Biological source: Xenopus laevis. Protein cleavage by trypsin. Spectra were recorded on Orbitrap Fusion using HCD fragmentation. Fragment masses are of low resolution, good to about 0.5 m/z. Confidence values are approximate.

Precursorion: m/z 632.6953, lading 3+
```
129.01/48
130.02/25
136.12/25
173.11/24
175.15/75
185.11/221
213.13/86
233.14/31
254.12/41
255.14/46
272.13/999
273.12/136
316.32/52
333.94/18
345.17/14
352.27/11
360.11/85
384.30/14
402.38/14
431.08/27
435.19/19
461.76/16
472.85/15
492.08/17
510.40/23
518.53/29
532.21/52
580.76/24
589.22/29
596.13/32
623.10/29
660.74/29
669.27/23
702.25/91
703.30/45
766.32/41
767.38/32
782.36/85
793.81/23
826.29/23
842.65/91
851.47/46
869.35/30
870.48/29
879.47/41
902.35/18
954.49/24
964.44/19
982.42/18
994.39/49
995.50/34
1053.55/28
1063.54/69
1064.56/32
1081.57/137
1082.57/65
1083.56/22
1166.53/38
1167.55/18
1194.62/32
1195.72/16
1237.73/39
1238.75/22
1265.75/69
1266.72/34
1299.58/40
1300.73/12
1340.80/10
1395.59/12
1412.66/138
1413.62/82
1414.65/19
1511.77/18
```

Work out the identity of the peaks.
* 272.13 = y2
* 185.11 = a2
* 1081.57 = b10
* 842.65 = y15 2+
* 702.25 = y6
* 213.13 = b2
* 175.15 = y1
* 1265.75 = b12
* 1063.54 = b10-H2O
* 1082.57 = b10 M+1
* 532.21 = b10-H2O 2+
* 316.32 = y5 2+
* 994.39 = b9
* 255.14 = y2-NH3
* 703.30 = y6 M+1
* 254.12 = y2-H2O
* 766.32 = b7
* 879.47 = b8
* 1266.72 = b12 M+1
* 995.50 = b9 M+1
* 1194.62 = b11
* 902.35 = y8
* 1195.72 = b11 M+1

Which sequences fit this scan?
LVINRLGLDSLAPFDPR - confident

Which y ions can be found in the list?
y1, y2, y5, y6, y8 and y15.